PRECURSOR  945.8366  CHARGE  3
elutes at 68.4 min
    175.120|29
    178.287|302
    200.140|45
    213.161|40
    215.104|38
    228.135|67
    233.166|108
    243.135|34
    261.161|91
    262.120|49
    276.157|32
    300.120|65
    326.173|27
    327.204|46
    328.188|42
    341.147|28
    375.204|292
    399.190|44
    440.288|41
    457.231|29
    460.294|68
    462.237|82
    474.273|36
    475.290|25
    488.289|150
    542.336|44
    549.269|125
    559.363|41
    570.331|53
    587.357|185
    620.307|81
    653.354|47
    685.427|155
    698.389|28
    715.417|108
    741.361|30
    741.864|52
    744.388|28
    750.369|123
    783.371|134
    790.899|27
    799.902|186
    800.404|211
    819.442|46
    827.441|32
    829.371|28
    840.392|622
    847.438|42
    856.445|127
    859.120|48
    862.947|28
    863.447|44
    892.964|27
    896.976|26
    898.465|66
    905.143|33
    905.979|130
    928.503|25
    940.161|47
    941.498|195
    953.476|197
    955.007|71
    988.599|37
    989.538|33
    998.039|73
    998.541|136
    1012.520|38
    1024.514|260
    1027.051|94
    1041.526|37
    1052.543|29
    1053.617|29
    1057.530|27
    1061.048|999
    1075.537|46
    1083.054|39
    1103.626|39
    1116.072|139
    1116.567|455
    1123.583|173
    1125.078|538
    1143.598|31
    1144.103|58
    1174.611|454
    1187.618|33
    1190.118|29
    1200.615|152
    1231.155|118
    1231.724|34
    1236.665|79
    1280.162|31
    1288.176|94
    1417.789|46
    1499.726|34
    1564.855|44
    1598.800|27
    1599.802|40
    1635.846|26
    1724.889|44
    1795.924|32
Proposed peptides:
1. LFNLVQPDIAC[Carbamidomethyl]FGEKDFQQLALIR 99%
Chemical formula: C130H203N33O36S | Calculated mass: 2834.4789 Da | Error: +3.2 ppm | Matched intensity: 51% | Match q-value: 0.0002 | Protein match: Pantothenate synthetase (panC, Q8X930) | Location: 137-160 | Taxon: Escherichia coli | Precursor neutral mass: 2834.488 Da
Ion assignments: y1 = 175.12; y8 = 988.60; y9 = 1103.63; y10 = 1231.72; y12 = 1417.79; y13 = 1564.86; y14 = 1724.89; y14^2 = 862.95; y15 = 1795.92; y15^2 = 898.47; y16^2 = 955.01; y17^2 = 1012.52; y18^2 = 1061.05; y19^2 = 1125.08; y20^2 = 1174.61; y21^2 = 1231.16; y22^2 = 1288.18; y22^3 = 859.12; b2 = 261.16; b3 = 375.20; b4 = 488.29; b5 = 587.36; b6 = 715.42; y18-NH3^2 = 1052.54; y19-H2O^2 = 1116.07; y19-NH3^2 = 1116.57; b5-NH3 = 570.33; b6-NH3 = 698.39; a2 = 233.17; a4 = 460.29; a5 = 559.36; parent-NH3^3 = 940.16; internal NL-CO = 200.14; internal LV = 213.16; internal NL = 228.14; internal FN = 262.12; internal PDI = 326.17; internal NLV = 327.20; internal QPD = 341.15; internal FGEK = 462.24; internal FNLV = 474.27; y14^2+i = 863.45

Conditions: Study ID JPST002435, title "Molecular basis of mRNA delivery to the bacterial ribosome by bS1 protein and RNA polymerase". The sample was sourced from Escherichia coli. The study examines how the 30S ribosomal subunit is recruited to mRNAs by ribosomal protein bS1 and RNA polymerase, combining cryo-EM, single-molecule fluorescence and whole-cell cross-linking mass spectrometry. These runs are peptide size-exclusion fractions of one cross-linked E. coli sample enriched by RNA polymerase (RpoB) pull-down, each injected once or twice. The proteins underwent trypsin digestion. Acquisition: HCD on Orbitrap Fusion Lumos.